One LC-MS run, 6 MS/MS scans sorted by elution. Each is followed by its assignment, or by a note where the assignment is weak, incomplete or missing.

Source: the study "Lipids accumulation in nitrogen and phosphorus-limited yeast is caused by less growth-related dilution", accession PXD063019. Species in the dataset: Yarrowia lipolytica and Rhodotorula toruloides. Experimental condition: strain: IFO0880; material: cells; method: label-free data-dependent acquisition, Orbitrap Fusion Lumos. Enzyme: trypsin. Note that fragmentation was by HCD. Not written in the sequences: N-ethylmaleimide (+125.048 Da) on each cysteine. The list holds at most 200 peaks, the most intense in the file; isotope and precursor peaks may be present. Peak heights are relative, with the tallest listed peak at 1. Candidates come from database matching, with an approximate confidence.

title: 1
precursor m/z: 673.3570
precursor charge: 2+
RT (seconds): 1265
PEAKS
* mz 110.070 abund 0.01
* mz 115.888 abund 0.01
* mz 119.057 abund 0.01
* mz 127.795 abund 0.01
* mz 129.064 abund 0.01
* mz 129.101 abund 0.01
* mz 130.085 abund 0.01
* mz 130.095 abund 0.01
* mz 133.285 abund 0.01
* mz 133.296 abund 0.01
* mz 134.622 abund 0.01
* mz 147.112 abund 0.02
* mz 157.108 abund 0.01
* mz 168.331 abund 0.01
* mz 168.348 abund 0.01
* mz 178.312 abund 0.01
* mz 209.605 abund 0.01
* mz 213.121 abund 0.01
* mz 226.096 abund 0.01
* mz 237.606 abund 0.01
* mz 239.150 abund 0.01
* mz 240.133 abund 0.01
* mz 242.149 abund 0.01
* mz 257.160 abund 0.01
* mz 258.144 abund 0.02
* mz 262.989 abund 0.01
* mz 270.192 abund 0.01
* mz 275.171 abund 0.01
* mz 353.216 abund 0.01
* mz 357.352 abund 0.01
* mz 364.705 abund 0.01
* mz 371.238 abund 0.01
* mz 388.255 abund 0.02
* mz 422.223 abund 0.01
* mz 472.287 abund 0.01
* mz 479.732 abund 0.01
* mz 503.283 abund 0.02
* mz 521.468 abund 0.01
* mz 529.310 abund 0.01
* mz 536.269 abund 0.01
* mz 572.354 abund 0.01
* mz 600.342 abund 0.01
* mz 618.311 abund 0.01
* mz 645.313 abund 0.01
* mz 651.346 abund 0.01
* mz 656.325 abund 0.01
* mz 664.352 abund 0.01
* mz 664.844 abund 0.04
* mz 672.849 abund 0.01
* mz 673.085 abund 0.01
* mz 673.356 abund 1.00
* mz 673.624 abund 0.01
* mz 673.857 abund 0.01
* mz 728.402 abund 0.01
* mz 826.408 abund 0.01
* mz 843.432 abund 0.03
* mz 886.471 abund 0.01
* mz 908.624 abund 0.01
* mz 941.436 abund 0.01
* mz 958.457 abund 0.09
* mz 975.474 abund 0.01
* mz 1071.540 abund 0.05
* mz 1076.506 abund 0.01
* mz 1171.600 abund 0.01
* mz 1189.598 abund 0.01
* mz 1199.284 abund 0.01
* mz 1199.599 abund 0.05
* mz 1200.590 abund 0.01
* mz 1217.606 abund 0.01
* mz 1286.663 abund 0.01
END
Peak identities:
129.064  internal GA
129.101  y1-H2O
130.085  y1-NH3
147.112  y1
242.149  internal LQ
257.160  y2-H2O
258.144  y2-NH3
270.192  b2
275.171  y2
364.705  b7²⁺
371.238  b3
388.255  y3
422.223  b8²⁺
472.287  b4
479.732  b9²⁺
503.283  y4
529.310  b5
536.269  b10²⁺
572.354  a6
600.342  b6
618.311  y5
664.352  prec-H2O²⁺
664.844  prec-NH3²⁺
673.356  prec²⁺
673.857  prec²⁺ 13C
728.402  b7
826.408  b8-NH3
843.432  b8
941.436  b9-NH3
958.457  b9
975.474  y9
1071.540  b10
1076.506  y10
1171.600  y11-H2O
1189.598  y11
1199.599  b11
Possible peptides:
1) RITTGAQDDLQK | very strong
Modified residues: none | Error: -0.2 ppm | Explained intensity: 94% | Backbone bonds with an ion: 11 of 11

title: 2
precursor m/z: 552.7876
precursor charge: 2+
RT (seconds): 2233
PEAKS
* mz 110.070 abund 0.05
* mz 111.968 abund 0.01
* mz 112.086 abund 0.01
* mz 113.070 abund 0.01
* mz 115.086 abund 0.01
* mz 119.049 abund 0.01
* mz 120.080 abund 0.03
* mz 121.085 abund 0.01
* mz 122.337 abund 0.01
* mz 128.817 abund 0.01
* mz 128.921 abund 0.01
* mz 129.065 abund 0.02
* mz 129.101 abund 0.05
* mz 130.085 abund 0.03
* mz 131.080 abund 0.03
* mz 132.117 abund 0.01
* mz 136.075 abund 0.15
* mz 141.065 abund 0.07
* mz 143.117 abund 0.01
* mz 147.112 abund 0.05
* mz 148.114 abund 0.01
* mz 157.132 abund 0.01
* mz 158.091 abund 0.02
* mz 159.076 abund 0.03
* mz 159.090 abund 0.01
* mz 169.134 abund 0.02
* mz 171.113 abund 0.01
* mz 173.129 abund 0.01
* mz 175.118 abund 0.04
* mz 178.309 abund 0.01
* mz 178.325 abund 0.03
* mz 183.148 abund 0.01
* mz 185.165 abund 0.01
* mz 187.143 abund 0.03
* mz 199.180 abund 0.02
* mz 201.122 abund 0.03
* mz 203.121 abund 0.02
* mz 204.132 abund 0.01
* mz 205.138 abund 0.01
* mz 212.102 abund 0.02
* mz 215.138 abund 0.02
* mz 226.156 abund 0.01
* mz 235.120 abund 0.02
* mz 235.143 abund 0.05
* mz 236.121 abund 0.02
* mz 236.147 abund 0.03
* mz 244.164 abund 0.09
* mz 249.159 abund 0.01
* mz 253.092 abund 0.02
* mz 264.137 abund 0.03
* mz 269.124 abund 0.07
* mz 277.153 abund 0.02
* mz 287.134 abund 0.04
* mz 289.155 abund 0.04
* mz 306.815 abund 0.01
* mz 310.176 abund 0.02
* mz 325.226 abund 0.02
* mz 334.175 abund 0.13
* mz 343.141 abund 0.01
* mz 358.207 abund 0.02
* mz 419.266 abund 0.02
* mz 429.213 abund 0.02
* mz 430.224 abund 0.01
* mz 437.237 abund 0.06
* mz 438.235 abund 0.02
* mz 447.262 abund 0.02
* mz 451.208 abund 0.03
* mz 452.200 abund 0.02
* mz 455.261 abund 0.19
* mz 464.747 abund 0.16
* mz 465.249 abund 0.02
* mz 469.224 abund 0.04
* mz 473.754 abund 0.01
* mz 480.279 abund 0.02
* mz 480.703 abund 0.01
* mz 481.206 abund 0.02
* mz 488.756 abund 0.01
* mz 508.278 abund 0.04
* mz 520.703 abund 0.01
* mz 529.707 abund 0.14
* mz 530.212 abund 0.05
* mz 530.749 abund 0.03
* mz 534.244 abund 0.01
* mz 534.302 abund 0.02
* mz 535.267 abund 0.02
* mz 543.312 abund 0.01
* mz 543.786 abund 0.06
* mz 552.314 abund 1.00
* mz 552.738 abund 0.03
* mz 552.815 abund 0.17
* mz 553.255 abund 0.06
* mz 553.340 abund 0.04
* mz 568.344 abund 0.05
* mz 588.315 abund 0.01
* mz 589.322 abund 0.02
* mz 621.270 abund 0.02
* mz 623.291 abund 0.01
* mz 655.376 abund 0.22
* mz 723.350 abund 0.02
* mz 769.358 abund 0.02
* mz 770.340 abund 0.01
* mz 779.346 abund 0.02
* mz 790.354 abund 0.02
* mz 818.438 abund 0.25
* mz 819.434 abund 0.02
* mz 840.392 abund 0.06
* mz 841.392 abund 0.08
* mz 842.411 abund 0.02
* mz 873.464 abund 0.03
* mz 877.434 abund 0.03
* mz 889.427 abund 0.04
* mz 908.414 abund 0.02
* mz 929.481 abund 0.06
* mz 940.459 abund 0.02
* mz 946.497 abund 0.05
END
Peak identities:
129.101  y1-H2O
130.085  y1-NH3
131.080  a2
136.075  imm Y
141.065  b2-H2O
147.112  y1
148.114  y1 13C
159.076  b2
173.129  internal SL-CO
201.122  internal SL
212.102  internal PN
226.156  y2-H2O
244.164  y2
269.124  b3-H2O
287.134  b3
358.207  y3
438.235  y4-NH3
455.261  y4
464.747  y8-H2O²⁺
465.249  y8-H2O²⁺ 13C
473.754  y8²⁺
543.786  prec-H2O²⁺
568.344  y5
655.376  y6
818.438  y7
946.497  y8
Possible peptides:
1) GTQYSLPNPK | very strong
Modified residues: none | Error: -0.4 ppm | Explained intensity: 34% | Backbone bonds with an ion: 8 of 9

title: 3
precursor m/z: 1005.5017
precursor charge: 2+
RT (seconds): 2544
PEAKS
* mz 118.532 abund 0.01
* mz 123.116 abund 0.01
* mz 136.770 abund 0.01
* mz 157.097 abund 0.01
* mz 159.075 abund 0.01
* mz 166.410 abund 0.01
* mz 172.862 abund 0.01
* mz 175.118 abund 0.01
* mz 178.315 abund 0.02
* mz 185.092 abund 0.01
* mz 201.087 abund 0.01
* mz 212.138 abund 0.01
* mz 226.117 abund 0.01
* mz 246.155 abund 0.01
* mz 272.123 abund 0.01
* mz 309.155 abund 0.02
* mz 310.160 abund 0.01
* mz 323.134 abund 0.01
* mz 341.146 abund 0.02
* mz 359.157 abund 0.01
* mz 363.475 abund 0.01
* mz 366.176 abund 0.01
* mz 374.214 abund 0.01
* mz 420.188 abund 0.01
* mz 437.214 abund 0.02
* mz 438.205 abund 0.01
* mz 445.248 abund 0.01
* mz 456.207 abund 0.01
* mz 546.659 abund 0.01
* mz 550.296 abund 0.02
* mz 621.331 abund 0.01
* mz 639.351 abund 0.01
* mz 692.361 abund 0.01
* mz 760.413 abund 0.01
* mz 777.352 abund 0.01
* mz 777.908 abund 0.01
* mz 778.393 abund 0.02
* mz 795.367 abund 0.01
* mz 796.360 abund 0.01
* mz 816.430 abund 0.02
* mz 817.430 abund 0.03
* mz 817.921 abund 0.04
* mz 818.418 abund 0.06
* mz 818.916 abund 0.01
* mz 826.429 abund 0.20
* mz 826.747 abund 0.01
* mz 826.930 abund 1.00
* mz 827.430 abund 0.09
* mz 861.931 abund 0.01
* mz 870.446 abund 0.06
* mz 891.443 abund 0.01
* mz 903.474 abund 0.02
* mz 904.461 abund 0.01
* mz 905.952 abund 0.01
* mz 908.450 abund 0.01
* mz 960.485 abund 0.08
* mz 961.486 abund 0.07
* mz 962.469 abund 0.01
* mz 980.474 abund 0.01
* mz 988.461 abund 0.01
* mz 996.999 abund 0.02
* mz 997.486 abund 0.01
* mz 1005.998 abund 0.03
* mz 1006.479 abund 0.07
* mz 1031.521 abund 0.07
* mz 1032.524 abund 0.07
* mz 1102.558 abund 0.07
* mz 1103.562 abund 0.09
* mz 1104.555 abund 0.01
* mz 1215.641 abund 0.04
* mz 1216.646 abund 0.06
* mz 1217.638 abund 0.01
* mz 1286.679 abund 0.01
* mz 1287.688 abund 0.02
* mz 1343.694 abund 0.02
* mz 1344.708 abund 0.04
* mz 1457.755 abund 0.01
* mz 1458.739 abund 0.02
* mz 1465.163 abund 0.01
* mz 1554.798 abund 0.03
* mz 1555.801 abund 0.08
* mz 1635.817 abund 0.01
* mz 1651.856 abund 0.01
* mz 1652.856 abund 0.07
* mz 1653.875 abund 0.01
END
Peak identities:
175.118  y1
201.087  b2
246.155  y2
272.123  b3
309.155  internal PPN
310.160  internal PPN 13C
341.146  b4-H2O
359.157  b4
366.176  internal PPNG
374.214  y3
437.214  internal PPNGA
445.248  y4
456.207  b5
550.296  internal PPNGAL
777.352  b9-H2O
777.908  y18²⁺
795.367  b9
816.430  y9
817.430  y19-H2O²⁺
817.921  y19-NH3²⁺
818.418  y19-NH3²⁺ 13C
818.916  y19-NH3²⁺ 13C2
826.429  y19²⁺
908.450  b10
960.485  y11
961.486  y11 13C
996.999  prec-NH3²⁺
1031.521  y12
1032.524  y12 13C
1102.558  y13
1103.562  y13 13C
1215.641  y14
1286.679  y15
1287.688  y15 13C
1343.694  y16
1457.755  y17
1554.798  y18
1651.856  y19
Possible peptides:
1) EAASPPNGALAAGSGGSGLAQAR | very strong
Modified residues: none | Error: -1.9 ppm | Explained intensity: 38% | Backbone bonds with an ion: 16 of 22

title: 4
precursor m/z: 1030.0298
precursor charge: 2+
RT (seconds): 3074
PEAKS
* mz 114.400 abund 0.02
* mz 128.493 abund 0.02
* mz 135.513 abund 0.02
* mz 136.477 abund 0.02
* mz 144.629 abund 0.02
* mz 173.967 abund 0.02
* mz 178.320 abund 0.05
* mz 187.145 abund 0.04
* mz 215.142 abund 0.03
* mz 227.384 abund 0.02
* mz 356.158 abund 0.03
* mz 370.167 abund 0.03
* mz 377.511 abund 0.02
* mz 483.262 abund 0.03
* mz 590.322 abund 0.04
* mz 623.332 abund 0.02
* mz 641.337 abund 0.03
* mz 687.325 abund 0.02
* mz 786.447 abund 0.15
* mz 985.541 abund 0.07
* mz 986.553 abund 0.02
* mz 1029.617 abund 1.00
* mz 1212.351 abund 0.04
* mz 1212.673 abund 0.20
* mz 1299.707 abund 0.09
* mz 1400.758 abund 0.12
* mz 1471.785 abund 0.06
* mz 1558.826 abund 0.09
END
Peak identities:
187.145  a2
215.142  b2
483.262  b6-H2O
590.322  y6
641.337  b8-H2O
786.447  y8
1212.673  y12
1299.707  y13
1400.758  y14
1471.785  y15
1558.826  y16
Possible peptides:
1) TIASGASATSPESLPVAETAAK | weak

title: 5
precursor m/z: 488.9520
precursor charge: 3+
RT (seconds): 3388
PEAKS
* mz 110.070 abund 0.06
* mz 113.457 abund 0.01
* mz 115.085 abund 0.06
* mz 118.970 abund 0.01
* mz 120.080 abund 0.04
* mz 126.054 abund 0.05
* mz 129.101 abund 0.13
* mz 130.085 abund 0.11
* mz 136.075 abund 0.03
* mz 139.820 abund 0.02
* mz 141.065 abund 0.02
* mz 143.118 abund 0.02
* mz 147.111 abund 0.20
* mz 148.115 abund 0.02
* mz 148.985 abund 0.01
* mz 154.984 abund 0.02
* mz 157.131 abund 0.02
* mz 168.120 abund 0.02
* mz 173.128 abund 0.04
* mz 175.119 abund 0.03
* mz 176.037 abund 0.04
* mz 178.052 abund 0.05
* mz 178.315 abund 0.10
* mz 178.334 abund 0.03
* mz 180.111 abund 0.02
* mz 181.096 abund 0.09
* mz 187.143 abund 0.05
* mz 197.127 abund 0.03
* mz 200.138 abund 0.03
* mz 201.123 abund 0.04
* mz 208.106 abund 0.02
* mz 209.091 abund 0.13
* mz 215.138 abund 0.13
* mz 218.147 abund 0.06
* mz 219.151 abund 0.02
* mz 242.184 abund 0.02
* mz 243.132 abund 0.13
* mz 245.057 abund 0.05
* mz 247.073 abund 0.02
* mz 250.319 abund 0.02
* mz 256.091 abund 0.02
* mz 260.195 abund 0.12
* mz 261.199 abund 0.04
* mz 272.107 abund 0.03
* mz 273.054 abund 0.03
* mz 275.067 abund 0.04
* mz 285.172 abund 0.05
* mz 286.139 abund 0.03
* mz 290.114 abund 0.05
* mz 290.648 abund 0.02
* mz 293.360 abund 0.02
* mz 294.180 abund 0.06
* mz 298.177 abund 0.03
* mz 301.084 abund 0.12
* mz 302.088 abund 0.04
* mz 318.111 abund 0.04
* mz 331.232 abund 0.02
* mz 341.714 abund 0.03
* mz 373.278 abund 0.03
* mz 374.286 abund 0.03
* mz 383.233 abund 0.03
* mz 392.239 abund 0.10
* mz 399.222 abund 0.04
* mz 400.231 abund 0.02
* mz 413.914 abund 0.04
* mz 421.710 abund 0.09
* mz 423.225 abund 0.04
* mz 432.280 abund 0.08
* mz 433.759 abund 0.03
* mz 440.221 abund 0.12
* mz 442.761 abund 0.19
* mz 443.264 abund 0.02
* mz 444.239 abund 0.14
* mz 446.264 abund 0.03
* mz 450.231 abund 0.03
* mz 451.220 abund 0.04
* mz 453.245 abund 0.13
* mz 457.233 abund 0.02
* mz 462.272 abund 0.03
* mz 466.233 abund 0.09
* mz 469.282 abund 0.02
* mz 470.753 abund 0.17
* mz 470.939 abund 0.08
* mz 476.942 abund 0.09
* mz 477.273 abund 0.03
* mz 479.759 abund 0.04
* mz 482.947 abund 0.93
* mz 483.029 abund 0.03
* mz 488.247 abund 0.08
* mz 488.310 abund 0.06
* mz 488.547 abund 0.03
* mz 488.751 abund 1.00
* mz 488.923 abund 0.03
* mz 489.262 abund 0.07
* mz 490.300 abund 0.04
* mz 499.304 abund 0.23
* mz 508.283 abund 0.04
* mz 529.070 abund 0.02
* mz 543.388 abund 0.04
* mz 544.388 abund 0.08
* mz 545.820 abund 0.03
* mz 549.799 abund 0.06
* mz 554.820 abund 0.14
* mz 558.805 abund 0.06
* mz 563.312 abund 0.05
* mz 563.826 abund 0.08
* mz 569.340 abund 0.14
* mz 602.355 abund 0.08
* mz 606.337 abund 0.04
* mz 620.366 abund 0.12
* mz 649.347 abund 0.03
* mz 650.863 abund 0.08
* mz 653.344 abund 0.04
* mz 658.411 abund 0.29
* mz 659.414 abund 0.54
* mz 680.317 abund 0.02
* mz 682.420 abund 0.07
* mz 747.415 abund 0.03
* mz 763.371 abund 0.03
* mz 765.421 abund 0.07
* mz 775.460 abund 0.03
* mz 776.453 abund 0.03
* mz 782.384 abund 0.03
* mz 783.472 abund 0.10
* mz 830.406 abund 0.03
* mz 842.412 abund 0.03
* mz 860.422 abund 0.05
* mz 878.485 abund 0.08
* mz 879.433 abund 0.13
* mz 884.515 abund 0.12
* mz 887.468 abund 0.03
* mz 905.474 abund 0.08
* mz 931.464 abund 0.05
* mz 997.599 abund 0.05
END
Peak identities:
110.070  imm H
129.101  y1-H2O
130.085  y1-NH3
147.111  y1
148.115  y1 13C
187.143  internal LT-CO
197.127  internal LT-H2O
200.138  y2-H2O
201.123  y2-NH3
208.106  b2-H2O
209.091  b2-NH3
215.138  internal LT
218.147  y2
219.151  y2 13C
243.132  internal LE
285.172  y5²⁺
331.232  y3
341.714  y6²⁺
383.233  y7-H2O²⁺
392.239  y7²⁺
413.914  y11³⁺
432.280  y4
433.759  y8-H2O²⁺
442.761  y8²⁺
443.264  y8²⁺ 13C
446.264  y12³⁺
450.231  b4-H2O
451.220  b4-NH3
453.245  internal TTLH
482.947  prec-H2O³⁺
499.304  y9²⁺
508.283  b9-H2O²⁺
554.820  y10-H2O²⁺
558.805  b10-H2O²⁺
563.312  b5-H2O
563.826  y10²⁺
569.340  y5
620.366  y11²⁺
650.863  b12-H2O²⁺
682.420  y6
783.472  y7
878.485  b8-H2O
884.515  y8
997.599  y9
Possible peptides:
1) QPLELTTLHTIAK | very strong
Modified residues: none | Error: -0.4 ppm | Explained intensity: 42% | Backbone bonds with an ion: 12 of 12

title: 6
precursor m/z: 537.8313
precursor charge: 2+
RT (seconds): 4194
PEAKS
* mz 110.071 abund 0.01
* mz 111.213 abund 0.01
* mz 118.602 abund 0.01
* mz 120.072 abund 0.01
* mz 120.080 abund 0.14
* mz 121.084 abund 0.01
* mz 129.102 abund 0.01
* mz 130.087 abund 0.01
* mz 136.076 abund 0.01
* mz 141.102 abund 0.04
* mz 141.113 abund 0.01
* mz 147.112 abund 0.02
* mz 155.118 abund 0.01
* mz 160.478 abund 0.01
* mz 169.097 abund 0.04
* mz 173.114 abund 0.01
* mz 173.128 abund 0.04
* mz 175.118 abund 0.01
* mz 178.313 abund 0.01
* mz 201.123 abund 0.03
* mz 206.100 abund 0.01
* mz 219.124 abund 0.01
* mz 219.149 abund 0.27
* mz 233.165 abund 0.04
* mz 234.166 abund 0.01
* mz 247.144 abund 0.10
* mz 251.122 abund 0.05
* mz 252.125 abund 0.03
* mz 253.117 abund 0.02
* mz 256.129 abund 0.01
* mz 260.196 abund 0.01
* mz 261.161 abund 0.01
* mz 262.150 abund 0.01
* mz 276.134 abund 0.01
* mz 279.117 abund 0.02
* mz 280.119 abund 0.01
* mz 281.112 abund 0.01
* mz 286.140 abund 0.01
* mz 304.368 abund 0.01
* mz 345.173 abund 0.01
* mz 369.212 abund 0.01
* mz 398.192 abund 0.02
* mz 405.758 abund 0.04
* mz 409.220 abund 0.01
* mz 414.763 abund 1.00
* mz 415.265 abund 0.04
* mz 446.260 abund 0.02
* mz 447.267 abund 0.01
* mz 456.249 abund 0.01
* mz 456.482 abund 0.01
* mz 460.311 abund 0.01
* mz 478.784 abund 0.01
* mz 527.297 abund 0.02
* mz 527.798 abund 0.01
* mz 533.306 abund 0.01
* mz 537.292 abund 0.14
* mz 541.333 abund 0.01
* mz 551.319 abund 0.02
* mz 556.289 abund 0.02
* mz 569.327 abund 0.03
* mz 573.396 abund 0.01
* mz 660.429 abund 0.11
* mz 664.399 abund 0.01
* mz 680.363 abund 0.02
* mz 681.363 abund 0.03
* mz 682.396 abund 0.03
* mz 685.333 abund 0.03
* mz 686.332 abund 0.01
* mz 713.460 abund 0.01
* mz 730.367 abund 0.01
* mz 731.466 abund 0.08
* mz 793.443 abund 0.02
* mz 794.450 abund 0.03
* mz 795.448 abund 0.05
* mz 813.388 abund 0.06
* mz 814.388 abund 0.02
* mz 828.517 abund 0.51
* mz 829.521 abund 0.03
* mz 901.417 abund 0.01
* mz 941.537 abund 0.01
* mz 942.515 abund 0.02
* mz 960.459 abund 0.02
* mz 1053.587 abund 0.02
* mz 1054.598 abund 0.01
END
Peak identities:
120.080  imm F
121.084  imm F 13C
129.102  y1-H2O
130.087  y1-NH3
141.102  internal PA-CO
147.112  y1
169.097  internal PA
173.128  internal SL-CO
201.123  internal SL
219.149  a2
247.144  b2
256.129  internal PAS
260.196  y2
369.212  internal PASL
405.758  y8-H2O²⁺
414.763  y8²⁺
415.265  y8²⁺ 13C
456.249  internal PASLS
460.311  y4
569.327  internal PASLSL
573.396  y5
660.429  y6
713.460  y7-H2O
731.466  y7
828.517  y8
829.521  y8 13C
Possible peptides:
1) FVPASLSLIK | very strong
Modified residues: none | Error: -0.4 ppm | Explained intensity: 71% | Backbone bonds with an ion: 7 of 9